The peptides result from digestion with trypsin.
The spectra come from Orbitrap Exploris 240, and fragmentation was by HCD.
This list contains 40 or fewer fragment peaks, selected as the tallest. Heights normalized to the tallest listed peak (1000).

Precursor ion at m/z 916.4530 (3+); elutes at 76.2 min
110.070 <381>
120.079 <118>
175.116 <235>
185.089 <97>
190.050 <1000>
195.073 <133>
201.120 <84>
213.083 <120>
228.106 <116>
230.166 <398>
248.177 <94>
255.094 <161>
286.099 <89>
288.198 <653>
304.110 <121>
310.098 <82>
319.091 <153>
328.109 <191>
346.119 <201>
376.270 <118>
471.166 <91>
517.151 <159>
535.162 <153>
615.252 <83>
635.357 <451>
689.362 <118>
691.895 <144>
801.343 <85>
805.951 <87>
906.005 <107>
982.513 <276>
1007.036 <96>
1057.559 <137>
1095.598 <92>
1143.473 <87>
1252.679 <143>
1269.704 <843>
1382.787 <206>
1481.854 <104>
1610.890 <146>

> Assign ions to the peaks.
175.12 -> y1 +R | 288.20 -> y2 +L | 1269.70 -> y8 | 635.36 -> y8^2 | 1382.79 -> y9 +L | 691.90 -> y9^2 | 1481.85 -> y10 +V | 1610.89 -> y11 +E | 805.95 -> y11^2 | 906.01 -> y13^2 +TV | 1007.04 -> y15^2 +SD | 1057.56 -> y16^2 +T | 190.05 -> b1 +(ac)-M(ox) | 319.09 -> b2 +E | 535.16 -> b4 +TD | 1252.68 -> y8-NH3 | 255.09 -> b2-CH4SO | 471.17 -> b4-CH4SO | 517.15 -> b4-H2O | 201.12 -> internal VT | 286.10 -> internal TSD-H2O | 304.11 -> internal TSD | 328.11 -> internal ETD-H2O | 346.12 -> internal ETD | 982.51 -> internal PQHK(tmt)FD | 110.07 -> imm(H) | 120.08 -> imm(F) | 230.17 -> intact tag

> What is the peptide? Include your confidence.
(ac)-M(ox)ETDVTSDTVEVLPQHK(tmt)FDLR 99%

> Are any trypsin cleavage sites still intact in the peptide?
Number missed: 1, directly after K17.

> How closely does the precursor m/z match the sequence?
The calculated m/z comes out at 916.4635, for an error of -11.5 ppm.

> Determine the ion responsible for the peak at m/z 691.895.
At m/z 691.895: y9^2, corresponding to the last 9 residues (LPQHKFDLR), charge 2+.